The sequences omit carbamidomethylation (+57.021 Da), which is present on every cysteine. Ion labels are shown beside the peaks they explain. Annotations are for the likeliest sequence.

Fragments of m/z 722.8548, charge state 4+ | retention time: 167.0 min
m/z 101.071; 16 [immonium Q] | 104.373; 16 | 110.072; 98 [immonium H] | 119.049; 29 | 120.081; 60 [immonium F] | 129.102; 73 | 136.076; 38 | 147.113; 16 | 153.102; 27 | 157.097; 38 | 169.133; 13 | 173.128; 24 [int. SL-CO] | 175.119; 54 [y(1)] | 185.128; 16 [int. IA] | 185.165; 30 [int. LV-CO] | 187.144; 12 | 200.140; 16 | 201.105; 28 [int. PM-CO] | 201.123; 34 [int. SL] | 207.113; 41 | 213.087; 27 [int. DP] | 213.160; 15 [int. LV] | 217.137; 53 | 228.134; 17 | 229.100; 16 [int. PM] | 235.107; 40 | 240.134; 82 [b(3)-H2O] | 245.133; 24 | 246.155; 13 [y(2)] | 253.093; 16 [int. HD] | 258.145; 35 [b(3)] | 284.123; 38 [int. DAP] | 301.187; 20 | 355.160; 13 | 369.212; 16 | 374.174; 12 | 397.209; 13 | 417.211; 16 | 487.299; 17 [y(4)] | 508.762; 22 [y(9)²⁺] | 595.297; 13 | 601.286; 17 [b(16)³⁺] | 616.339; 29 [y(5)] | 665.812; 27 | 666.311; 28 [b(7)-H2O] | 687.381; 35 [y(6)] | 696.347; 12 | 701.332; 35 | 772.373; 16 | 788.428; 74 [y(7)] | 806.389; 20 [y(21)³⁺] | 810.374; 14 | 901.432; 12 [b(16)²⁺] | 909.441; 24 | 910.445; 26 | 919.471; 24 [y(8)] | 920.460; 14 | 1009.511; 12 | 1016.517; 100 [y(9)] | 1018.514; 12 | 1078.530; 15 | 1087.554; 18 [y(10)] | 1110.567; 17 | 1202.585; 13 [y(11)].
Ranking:
  GSLVDPDKTRFDFAHDAPMTAEQIAR, probability 90%
PTMs: none | Mass error: -0.8 ppm | Matched intensity: 57% | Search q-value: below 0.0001 | Protein's organism: Bordetella bronchiseptica | Residues the ladder does not order: G1-L3, V4-D5, P6-H15, Q23-I24

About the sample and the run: The sample under study is from Bordetella bronchiseptica. Sample conditions: material: cells; medium: Stainer-Scholte medium. Enzymatic digestion was performed using trypsin. Instrument: Q Exactive.